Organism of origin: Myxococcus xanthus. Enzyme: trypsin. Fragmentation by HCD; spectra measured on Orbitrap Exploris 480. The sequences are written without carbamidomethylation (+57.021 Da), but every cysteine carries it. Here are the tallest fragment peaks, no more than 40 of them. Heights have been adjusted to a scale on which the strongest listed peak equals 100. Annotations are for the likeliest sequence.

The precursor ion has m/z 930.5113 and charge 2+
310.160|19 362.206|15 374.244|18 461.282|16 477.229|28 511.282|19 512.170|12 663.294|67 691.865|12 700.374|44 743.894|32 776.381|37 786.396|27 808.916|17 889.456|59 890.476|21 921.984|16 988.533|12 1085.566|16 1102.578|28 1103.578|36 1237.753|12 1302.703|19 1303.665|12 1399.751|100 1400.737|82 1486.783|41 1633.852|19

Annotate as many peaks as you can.
1399.751	y14
663.294	y7
889.456	y9
700.374	y14²⁺
1486.783	y15
776.381	y8
1103.578	y11 iso1
743.894	y15²⁺
1102.578	y11
477.229	y5
1302.703	y13
1633.852	y16
374.244	b3
808.916	y16-NH3²⁺
461.282	b4
1085.566	y11-NH3
921.984	precursor-NH3²⁺
362.206	y4
691.865	y14-NH3²⁺
988.533	y10

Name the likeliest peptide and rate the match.
LLFSPSLNVLLGEN(+0.98)GTGK (high, 98%)

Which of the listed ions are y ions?
y4, y5, y7, y8, y9, y10, y11, y13, y14, y15 and y16.

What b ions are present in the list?
b3 and b4.

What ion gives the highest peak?
The peak at m/z 1399.751 is assigned to y14, which represents the last 14 residues (PSLNVLLGENGTGK), charge 1+.